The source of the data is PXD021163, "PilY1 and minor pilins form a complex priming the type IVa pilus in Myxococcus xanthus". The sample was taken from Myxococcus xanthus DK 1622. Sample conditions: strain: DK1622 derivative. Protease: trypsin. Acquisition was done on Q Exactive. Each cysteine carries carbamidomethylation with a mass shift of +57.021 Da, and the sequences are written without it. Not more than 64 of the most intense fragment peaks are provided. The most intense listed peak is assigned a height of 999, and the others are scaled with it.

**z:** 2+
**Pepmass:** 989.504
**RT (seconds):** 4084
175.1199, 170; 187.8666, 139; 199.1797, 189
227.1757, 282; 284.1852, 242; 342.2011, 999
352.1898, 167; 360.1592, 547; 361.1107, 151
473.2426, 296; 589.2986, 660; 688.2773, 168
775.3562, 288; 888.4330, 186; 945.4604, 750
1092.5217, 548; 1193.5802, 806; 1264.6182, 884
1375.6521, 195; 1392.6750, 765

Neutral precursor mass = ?
Subtract 1.00728 from the m/z and multiply the result by 2: 1976.993 Da.

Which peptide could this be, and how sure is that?
ILDMLQATFGLADDEVAR (very high, 99%)

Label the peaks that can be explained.
| m/z | ion |
|---|---|
| 175.1199 | y1 |
| 199.1797 | a2 |
| 227.1757 | b2 |
| 342.2011 | b3 |
| 360.1592 | int LDM |
| 473.2426 | b4 |
| 589.2986 | y5 |
| 775.3562 | y7 |
| 888.4330 | y8 |
| 945.4604 | y9 |
| 1092.5217 | y10 |
| 1193.5802 | y11 |
| 1264.6182 | y12 |
| 1375.6521 | y13-NH3 |
| 1392.6750 | y13 |

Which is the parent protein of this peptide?
Co-chaperone DjlA N-terminal domain-containing protein (MXAN_5979, Q1CZQ9), residues 252 to 269.

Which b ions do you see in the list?
b2, b3 and b4.

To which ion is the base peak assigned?
m/z 342.2011 is assigned as b3, that is, the first 3 residues (ILD), charge 1+.

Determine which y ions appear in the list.
y1, y5, y7, y8, y9, y10, y11, y12 and y13.